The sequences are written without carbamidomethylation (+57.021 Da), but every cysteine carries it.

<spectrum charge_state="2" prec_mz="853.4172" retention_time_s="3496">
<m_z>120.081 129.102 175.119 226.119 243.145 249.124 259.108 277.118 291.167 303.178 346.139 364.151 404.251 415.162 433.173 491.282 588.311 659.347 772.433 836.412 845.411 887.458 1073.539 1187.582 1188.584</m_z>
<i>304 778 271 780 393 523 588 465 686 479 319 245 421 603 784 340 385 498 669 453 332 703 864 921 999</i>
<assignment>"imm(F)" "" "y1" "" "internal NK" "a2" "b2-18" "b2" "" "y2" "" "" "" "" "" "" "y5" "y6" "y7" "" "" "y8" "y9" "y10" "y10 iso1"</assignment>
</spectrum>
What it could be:
1. EFNKNWDLAGVEQR (99%)
Modifications: none; Calculated monoisotopic mass: 1704.8220 Da; Precursor error: -1.3 ppm; Explained intensity: 58%; Bond coverage: 9 of 13; Measured neutral mass: 1704.820 Da; Order not fixed by the main ion series: E1-F2, N3-K4, G10-E12

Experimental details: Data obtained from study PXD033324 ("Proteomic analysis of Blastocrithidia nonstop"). Sample details: organism: Blastocrithidia nonstop; strain: p57; material: cells; extract: tryptic peptides (FASP). Enzyme: trypsin. Instrument: LTQ Orbitrap Elite (fragmentation by HCD).